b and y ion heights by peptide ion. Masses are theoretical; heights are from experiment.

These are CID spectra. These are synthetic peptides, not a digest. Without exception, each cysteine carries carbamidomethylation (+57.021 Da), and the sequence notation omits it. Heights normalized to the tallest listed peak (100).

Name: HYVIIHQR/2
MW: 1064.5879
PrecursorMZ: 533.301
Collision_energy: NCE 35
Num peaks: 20
175.119 2 y1
257.145 1 b4²⁺
277.164 1 y4²⁺
301.130 56 b2
303.178 5 y2
333.706 1 y5²⁺
382.216 19 b6²⁺
383.240 4 y6²⁺
400.198 14 b3
440.236 14 y3
446.245 2 b7²⁺
464.772 23 y7²⁺
513.282 11 b4
553.320 18 y4
626.366 7 b5
666.405 38 y5
763.425 4 b6
765.473 100 y6
891.484 3 b7
928.536 25 y7

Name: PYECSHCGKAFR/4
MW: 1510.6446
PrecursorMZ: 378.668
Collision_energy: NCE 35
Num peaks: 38
161.597 1 y2²⁺
174.445 1 y4³⁺
175.119 5 y1
193.452 1 y5³⁺
197.116 6 y3²⁺
261.123 9 b2
261.163 9 y4²⁺
289.674 3 y5²⁺
292.482 4 y7³⁺
321.492 4 y8³⁺
322.187 18 y2
369.689 29 y6²⁺
373.816 1 b9³⁺
374.836 1 y9³⁺
390.166 4 b3
393.224 20 y3
397.495 5 b10³⁺
417.850 5 y10³⁺
438.219 33 y7²⁺
446.518 7 b11³⁺
472.205 100 y11³⁺
481.735 21 y8²⁺
496.173 5 b8²⁺
521.319 1 y4
550.197 3 b4
560.221 9 b9²⁺
561.750 57 y9²⁺
578.341 3 y5
595.740 1 b10²⁺
626.271 16 y10²⁺
637.229 1 b5
669.274 1 b11²⁺
707.803 1 y11²⁺
738.372 3 y6
774.288 1 b6
875.430 1 y7
962.463 1 y8
991.340 1 b8

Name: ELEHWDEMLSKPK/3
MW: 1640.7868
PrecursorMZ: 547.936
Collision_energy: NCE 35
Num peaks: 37
230.150 3 y4²⁺
243.134 2 b2
244.166 9 y2
255.121 4 b4²⁺
286.692 17 y5²⁺
348.161 1 b5²⁺
352.212 21 y6²⁺
372.177 11 b3
372.261 11 y3
405.674 1 b6²⁺
416.733 30 y7²⁺
459.293 100 y4
470.196 4 b7²⁺
474.247 5 y8²⁺
509.235 1 b4
567.287 11 y9²⁺
572.377 75 y5
592.258 4 b9²⁺
635.774 12 b10²⁺
635.816 12 y10²⁺
695.315 2 b5
699.822 1 b11²⁺
700.337 27 y11²⁺
703.417 18 y6
748.348 12 b12²⁺
756.879 2 y12²⁺
810.342 6 b6
832.460 3 y7
939.384 11 b7
947.487 1 y8
1070.425 7 b8
1133.566 1 y9
1183.509 1 b9
1270.541 1 b10
1270.625 1 y10
1398.636 1 b11
1399.667 1 y11

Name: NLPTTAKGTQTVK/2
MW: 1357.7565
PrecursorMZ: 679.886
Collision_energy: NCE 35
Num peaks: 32
228.134 2 b2
246.181 1 y2
317.182 1 y6²⁺
325.187 1 b3
347.229 1 y3
381.229 1 y7²⁺
392.222 1 b8²⁺
416.748 1 y8²⁺
426.235 3 b4
467.272 2 y9²⁺
475.287 1 y4
517.796 1 y10²⁺
527.282 1 b5
557.299 11 b11²⁺
566.322 100 y11²⁺
576.335 1 y5
598.320 3 b6
606.833 2 b12²⁺
622.864 3 y12²⁺
633.357 7 y6
726.414 1 b7
761.452 4 y7
783.436 1 b8
832.489 3 y8
884.484 1 b9
933.536 3 y9
1012.542 1 b10
1034.584 2 y10
1113.590 3 b11
1131.637 18 y11
1212.658 2 b12
1244.721 1 y12

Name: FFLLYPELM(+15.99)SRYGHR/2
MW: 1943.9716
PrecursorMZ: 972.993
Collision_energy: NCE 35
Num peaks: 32
312.178 2 y2
369.199 6 y3
408.228 65 b3
461.719 10 y7²⁺
518.261 21 y8²⁺
521.312 51 b4
532.263 11 y4
631.309 21 y10²⁺
684.376 46 b5
688.364 8 y5
707.365 19 b11²⁺
769.383 65 y12²⁺
775.396 18 y6
781.428 10 b6
788.897 16 b12²⁺
817.408 23 b13²⁺
825.925 46 y13²⁺
885.937 49 b14²⁺
899.459 54 y14²⁺
910.471 100 b7
922.431 32 y7
1023.555 7 b8
1035.515 37 y8
1170.590 7 b9
1257.622 3 b10
1261.611 46 y10
1413.724 8 b11
1424.674 4 y11
1576.787 4 b12
1633.808 8 b13
1650.842 3 y13
1770.867 80 b14

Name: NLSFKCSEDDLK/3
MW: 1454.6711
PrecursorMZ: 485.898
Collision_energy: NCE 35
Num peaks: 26
147.113 1 y1
188.116 1 y3²⁺
228.134 18 b2
260.197 11 y2
295.668 1 b5²⁺
310.150 1 y5²⁺
315.166 2 b3
353.666 1 y6²⁺
375.224 1 y3
375.684 1 b6²⁺
419.200 1 b7²⁺
433.682 1 y7²⁺
462.235 1 b4
490.251 1 y4
497.729 1 y8²⁺
571.263 16 y9²⁺
590.330 13 b5
598.748 6 b10²⁺
614.779 100 y10²⁺
619.293 1 y5
655.290 1 b11²⁺
671.321 3 y11²⁺
706.325 1 y6
750.360 1 b6
837.392 1 b7
866.356 1 y7

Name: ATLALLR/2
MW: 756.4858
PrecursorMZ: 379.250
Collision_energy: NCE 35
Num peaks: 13
173.092 37 b2
175.119 6 y1
286.176 5 b3
288.203 19 y2
293.208 31 y5²⁺
343.732 7 y6²⁺
357.213 23 b4
401.287 34 y3
470.297 10 b5
472.324 57 y4
583.381 5 b6
585.408 100 y5
686.456 1 y6

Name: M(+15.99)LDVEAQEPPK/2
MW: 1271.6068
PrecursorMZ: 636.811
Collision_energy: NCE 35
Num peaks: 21
244.166 9 y2
261.127 31 b2
299.663 1 y5²⁺
341.218 93 y3
376.154 36 b3
449.237 1 y8²⁺
470.261 21 y4
475.222 35 b4
506.751 1 y9²⁺
563.293 1 y10²⁺
598.320 18 y5
669.357 52 y6
675.302 9 b6
798.399 100 y7
803.360 14 b7
897.468 57 y8
932.403 78 b8
1012.495 96 y9
1029.456 4 b9
1125.579 5 y10
1126.509 3 b10

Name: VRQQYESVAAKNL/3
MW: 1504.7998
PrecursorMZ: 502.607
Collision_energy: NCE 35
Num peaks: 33
223.142 1 y4²⁺
246.145 4 y2
256.177 2 b2
258.661 2 y5²⁺
308.195 5 y6²⁺
338.182 3 b5²⁺
351.711 7 y7²⁺
374.240 11 y3
384.235 1 b3
402.704 23 b6²⁺
416.232 3 y8²⁺
445.277 47 y4
446.220 25 b7²⁺
495.754 21 b8²⁺
497.764 1 y9²⁺
512.294 3 b4
516.314 100 y5
531.272 65 b9²⁺
566.791 11 b10²⁺
615.382 7 y6
625.822 1 y11²⁺
630.838 24 b11²⁺
675.357 3 b5
687.860 94 b12²⁺
702.414 15 y7
804.400 8 b6
831.457 2 y8
891.432 7 b7
990.500 2 b8
994.520 1 y9
1061.537 1 b9
1132.575 1 b10
1260.670 1 b11

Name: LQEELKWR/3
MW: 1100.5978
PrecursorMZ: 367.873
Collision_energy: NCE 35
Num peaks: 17
175.119 1 y1
181.103 1 y2²⁺
242.150 20 b2
245.150 1 y3²⁺
301.692 55 y4²⁺
361.198 7 y2
366.214 1 y5²⁺
371.193 1 b3
371.211 1 b6²⁺
430.735 100 y6²⁺
489.293 2 y3
494.764 87 y7²⁺
500.235 9 b4
602.377 2 y4
613.319 1 b5
731.420 1 y5
741.414 1 b6

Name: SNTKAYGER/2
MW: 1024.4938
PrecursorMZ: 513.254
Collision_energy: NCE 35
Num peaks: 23
175.119 17 y1
202.082 11 b2
216.116 1 b4²⁺
251.635 1 b5²⁺
298.145 2 y5²⁺
303.130 12 b3
304.162 24 y2
333.166 2 b6²⁺
361.183 17 y3
362.193 12 y6²⁺
412.717 33 y7²⁺
426.198 5 b8²⁺
431.225 7 b4
469.738 17 y8²⁺
502.262 21 b5
524.246 47 y4
595.283 100 y5
665.325 9 b6
722.347 17 b7
723.378 34 y6
824.426 22 y7
851.389 10 b8
938.469 2 y8

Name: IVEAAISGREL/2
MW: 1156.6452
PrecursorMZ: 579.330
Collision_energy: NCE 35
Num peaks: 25
213.160 12 b2
261.145 4 y2
281.153 1 y5²⁺
337.695 1 y6²⁺
342.202 8 b3
373.214 1 y7²⁺
413.239 13 b4
417.246 9 y3
449.261 9 b9²⁺
473.254 8 y9²⁺
474.267 81 y4
484.277 43 b5
513.783 51 b10²⁺
522.788 2 y10²⁺
561.299 100 y5
597.361 41 b6
674.383 56 y6
684.393 38 b7
741.414 3 b8
745.420 27 y7
816.457 20 y8
897.515 25 b9
945.500 38 y9
1026.558 19 b10
1044.568 1 y10

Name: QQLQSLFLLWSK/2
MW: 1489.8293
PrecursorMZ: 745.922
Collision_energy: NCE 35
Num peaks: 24
234.145 20 y2
257.124 7 b2
370.208 11 b3
397.234 1 y6²⁺
420.224 87 y3
497.292 1 y8²⁺
498.267 2 b4
533.308 69 y4
561.321 6 y9²⁺
585.299 2 b5
617.863 18 y10²⁺
646.392 61 y5
698.383 6 b6
793.461 96 y6
845.452 4 b7
906.545 34 y7
958.536 6 b8
993.577 100 y8
1071.620 15 b9
1121.635 41 y9
1234.719 36 y10
1257.699 11 b10
1344.731 2 b11
1362.778 1 y11

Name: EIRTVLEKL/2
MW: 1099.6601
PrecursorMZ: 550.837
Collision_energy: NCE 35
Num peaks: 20
243.134 7 b2
260.197 15 y2
300.179 2 b5²⁺
301.200 1 y5²⁺
389.239 10 y3
399.235 7 b3
421.243 7 b7²⁺
429.774 4 y7²⁺
485.290 100 b8²⁺
486.316 72 y8²⁺
500.283 16 b4
502.324 10 y4
599.351 14 b5
601.392 2 y5
702.440 3 y6
712.435 40 b6
841.478 83 b7
858.541 5 y7
969.573 10 b8
971.625 3 y8